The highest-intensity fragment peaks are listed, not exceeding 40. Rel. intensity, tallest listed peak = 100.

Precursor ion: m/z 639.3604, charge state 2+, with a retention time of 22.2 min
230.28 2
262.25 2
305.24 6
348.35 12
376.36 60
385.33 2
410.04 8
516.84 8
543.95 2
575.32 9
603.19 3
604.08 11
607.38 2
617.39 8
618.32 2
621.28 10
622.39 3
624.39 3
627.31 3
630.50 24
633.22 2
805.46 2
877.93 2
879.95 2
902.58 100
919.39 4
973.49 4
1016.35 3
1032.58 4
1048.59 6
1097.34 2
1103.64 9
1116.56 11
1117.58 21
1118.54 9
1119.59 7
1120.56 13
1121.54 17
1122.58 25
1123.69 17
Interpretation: [TMTpro]-APGSTSNLAR (0.99)
Calculated mass: 1276.7060 Da
Mass error: +0.2 ppm
Bonds covered: 5 of 9
Order not fixed by the main ion series: P2-S4, T5-N7
Annotation:
230.28 2 n/a
262.25 2 n/a
305.24 6 n/a
348.35 12 a1
376.36 60 b1
385.33 2 n/a
410.04 8 n/a
516.84 8 n/a
543.95 2 n/a
575.32 9 n/a
603.19 3 n/a
604.08 11 n/a
607.38 2 n/a
617.39 8 b4
618.32 2 b4 iso1
621.28 10 n/a
622.39 3 n/a
624.39 3 n/a
627.31 3 n/a
630.50 24 precursor-18(2+)
633.22 2 n/a
805.46 2 n/a
877.93 2 n/a
879.95 2 n/a
902.58 100 y9
919.39 4 b7
973.49 4 n/a
1016.35 3 n/a
1032.58 4 b8
1048.59 6 n/a
1097.34 2 n/a
1103.64 9 b9
1116.56 11 n/a
1117.58 21 n/a
1118.54 9 n/a
1119.59 7 n/a
1120.56 13 n/a
1121.54 17 n/a
1122.58 25 n/a
1123.69 17 n/a

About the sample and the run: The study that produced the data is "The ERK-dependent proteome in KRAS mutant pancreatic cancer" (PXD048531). Species of origin: Homo sapiens. Urea lysis, reduction/alkylation, LysC/trypsin digestion, TMTpro 16-plex labelling, high-pH RP fractionation (24 proteome fractions; Fe-NTA then TiO2 phosphoenrichment), nanoLC C18 120 min on Orbitrap Fusion Lumos, SPS-MS3 for proteome, HCD MS2 for phosphoproteome. Experimental condition: material: cultured cells; health: pancreatic ductal adenocarcinoma (KRAS mutant); extract: total peptides (global proteome); multiplexed conditions: SCH772984 1 uM vs vehicle (DMSO), 1 h and 24 h; fraction: 16. Protease: trypsin. MS instrument: Orbitrap Fusion Lumos | fragmentation: CID. Low-resolution MS/MS; allow 0.5 m/z on fragment masses.